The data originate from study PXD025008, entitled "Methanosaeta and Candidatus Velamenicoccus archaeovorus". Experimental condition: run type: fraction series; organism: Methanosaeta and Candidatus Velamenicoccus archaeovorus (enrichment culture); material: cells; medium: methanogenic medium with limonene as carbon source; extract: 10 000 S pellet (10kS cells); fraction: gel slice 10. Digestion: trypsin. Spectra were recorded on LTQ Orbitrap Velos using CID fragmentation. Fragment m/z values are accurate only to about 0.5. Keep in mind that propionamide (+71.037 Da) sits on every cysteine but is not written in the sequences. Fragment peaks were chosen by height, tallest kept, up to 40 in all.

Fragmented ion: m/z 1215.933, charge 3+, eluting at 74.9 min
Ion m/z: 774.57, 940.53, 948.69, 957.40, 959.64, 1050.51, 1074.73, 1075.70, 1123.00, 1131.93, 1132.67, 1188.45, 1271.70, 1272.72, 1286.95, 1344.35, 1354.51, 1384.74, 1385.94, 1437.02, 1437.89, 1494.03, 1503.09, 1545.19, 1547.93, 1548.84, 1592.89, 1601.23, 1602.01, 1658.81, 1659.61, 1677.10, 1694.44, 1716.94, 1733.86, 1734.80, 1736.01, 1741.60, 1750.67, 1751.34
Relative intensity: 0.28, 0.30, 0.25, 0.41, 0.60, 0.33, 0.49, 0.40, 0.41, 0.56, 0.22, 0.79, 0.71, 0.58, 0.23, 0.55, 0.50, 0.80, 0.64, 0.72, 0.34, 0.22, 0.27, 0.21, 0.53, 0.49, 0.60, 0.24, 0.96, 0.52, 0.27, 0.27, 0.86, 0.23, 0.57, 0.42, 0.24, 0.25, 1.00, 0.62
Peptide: AIVKDDPNSPYAPAAAFALGEYYFDNADTLNAIK [very likely, 90%]
Modifications: none; Theoretical neutral mass: 3644.7675 Da; Explained intensity: 68%; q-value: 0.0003; Order taken from the database: A1-D6, P7-S9, P10-A12, P13-L19, G20-E21, Y23-F24, N26-A27, D28-T29, N31-I33
Fragment assignments: 774.57 = y7; 940.53 = b9; 957.40 = b19²⁺; 959.64 = y9; 1050.51 = b21²⁺; 1074.73 = y10; 1075.70 = y10+i; 1131.93 = b22²⁺; 1188.45 = y22²⁺; 1271.70 = b12; 1272.72 = b12+i; 1286.95 = b24²⁺; 1344.35 = b25²⁺; 1384.74 = y12; 1385.94 = y12+i; 1437.02 = b27²⁺; 1494.03 = y28-H2O²⁺ or b28²⁺; 1503.09 = y28²⁺; 1545.19 = b29²⁺; 1547.93 = y13; 1548.84 = y13+i; 1601.23 = b30²⁺; 1716.94 = y15-NH3; 1733.86 = y15; 1734.80 = y15+i; 1741.60 = b33-H2O²⁺; 1750.67 = b33²⁺